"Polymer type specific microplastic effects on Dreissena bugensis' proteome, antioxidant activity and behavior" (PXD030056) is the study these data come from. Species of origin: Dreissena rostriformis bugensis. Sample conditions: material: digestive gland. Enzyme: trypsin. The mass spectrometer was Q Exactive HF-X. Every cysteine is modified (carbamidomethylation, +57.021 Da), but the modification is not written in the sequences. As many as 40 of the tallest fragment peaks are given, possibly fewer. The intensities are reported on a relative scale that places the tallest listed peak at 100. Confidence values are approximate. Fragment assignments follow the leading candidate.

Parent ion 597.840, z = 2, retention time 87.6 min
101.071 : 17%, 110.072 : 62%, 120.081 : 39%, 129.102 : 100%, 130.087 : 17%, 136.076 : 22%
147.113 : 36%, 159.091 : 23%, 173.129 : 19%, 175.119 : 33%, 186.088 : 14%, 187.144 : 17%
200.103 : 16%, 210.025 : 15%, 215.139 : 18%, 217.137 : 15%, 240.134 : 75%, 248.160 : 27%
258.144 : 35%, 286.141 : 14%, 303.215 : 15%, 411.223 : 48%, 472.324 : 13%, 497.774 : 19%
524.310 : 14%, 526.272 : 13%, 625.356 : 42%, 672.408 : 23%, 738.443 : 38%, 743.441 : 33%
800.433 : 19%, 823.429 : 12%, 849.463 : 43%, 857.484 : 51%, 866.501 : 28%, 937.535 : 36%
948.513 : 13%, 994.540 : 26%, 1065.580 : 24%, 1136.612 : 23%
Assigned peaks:
147.113: y1
248.160: y2
411.223: y3
524.310: y4
625.356: y5
738.443: y6
866.501: y7
937.535: y8
258.144: b3
129.102: y1-H2O
130.087: y1-NH3
849.463: y7-NH3
240.134: b3-H2O
187.144: internal-LT-CO
200.103: internal-AQ
215.139: internal-LT
101.071: imm Q
136.076: imm Y
ID: GSLAQLTIYTK
Match probability: 99%
Modified residues: none; Theoretical neutral mass: 1193.6656 Da; Matched intensity: 55%; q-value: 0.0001; Source protein: FZ domain-containing protein (DPMN_184220, A0A9D4DI38); Residues: 677-687; Neutral mass: 1193.665 Da